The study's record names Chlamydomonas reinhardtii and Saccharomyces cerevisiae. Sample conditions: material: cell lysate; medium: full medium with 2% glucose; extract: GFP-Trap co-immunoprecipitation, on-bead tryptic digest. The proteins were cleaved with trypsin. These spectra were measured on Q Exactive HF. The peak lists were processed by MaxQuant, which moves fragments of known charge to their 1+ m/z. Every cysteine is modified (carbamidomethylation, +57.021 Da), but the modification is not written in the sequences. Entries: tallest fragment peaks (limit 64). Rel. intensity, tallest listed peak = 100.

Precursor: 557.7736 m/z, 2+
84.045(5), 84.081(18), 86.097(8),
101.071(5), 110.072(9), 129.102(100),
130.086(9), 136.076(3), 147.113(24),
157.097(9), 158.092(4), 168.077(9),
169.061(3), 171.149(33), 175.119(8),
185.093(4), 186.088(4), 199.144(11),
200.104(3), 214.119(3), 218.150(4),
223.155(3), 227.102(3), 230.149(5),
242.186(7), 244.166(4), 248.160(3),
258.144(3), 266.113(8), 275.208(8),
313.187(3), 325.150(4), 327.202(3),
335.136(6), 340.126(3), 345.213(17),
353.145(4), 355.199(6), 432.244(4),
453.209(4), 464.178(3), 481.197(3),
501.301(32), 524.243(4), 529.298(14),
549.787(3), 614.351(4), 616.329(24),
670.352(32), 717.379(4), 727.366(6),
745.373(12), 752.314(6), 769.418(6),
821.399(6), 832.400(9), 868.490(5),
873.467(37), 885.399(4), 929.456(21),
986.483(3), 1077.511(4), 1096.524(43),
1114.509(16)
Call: QGPSESPSPTK
Confidence: high
Mods: none | Calculated mass: 1113.5302 Da | Explained intensity: 47% | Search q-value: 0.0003 | Species: Saccharomyces cerevisiae | Neutral mass: 1113.533 Da
Ions assigned: Imm-E-H2O = 84.045; Imm-K-NH3 = 84.081; a1 = 101.071; y1-H2O = 129.102; y1-NH3 = 130.086; y1 = 147.113; a2 = 158.092; b2-H2O = 168.077; b2-NH3 = 169.061; b2 = 186.088; y2-H2O = 230.149; y2 = 248.160; b3-NH3 = 266.113; y3-H2O = 327.202; y3 = 345.213; b4-NH3 = 353.145; y4 = 432.244; y5 = 529.298; y6 = 616.329; y7-H2O = 727.366; y7 = 745.373; b8-H2O = 752.314; y8 = 832.400; y9 = 929.456; y10 = 986.483